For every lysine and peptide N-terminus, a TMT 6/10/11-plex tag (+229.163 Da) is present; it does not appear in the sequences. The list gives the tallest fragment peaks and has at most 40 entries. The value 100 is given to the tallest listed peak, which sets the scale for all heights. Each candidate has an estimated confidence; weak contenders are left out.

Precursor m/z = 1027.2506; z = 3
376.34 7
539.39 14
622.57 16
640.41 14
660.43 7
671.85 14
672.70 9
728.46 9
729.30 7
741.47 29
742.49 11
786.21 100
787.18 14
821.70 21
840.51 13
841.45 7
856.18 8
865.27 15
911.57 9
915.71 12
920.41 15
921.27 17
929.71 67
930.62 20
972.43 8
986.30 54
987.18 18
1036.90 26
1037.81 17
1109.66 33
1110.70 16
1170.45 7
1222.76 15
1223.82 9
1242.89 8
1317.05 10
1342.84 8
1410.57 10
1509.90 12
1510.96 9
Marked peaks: 376.34 (y1 +K) | 539.39 (y2 +Y) | 640.41 (y3 +T) | 741.47 (y4 +T) | 840.51 (y5 +V) | 911.57 (y6 +A) | 1109.66 (y8 +TP) | 1222.76 (y9 +L) | 1509.90 (y12 +ASE) | 660.43 (b4) | 622.57 (b7^2+ +KPE) | 1342.84 (b8 +V) | 671.85 (b8^2+) | 728.46 (b9^2+ +I) | 786.21 (b10^2+ +D) | 821.70 (b11^2+ +A) | 865.27 (b12^2+ +S) | 929.71 (b13^2+ +E) | 986.30 (b14^2+ +L) | 1036.90 (b15^2+ +T) | 1170.45 (b18^2+ +PAV) | 856.18 (b12-H2O^2+) | 742.49 (y4 13C) | 841.45 (y5 13C) | 1110.70 (y8 13C) | 1223.82 (y9 13C) | 1510.96 (y12 13C)
What it could be: {"TVTEKPEVIDASELTPAVTTYK": 0.99}
Molecular formula: C130[13C]12H234N27[15N]3O44 | Calculated monoisotopic mass: 3078.7309 Da | Explained intensity: 77% | Bonds covered: 16 of 21 | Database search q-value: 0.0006 | From protein: Immunoglobulin G-binding protein G (spg, P06654) | Protein positions: 279-300 | Organism: Streptococcus sp. | Neutral mass: 3078.730 Da | Specificity: one end was not made by the enzyme

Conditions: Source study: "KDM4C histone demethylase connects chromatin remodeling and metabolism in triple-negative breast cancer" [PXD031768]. The sample was sourced from Homo sapiens. KDM4C chromatin immunoprecipitation on magnetic beads, on-bead trypsin digestion, C18 cleanup, TMT-10plex labelling, high-pH reversed-phase fractionation, Dionex Ultimate 3000 UHPLC with LTQ Orbitrap Velos. Recorded for this sample: extract: KDM4C chromatin immunoprecipitation (RIME). Digestion was done with trypsin. Instrument: LTQ Orbitrap Velos; fragmentation: CID. Fragments were measured at unit resolution, so match them within 0.5 m/z.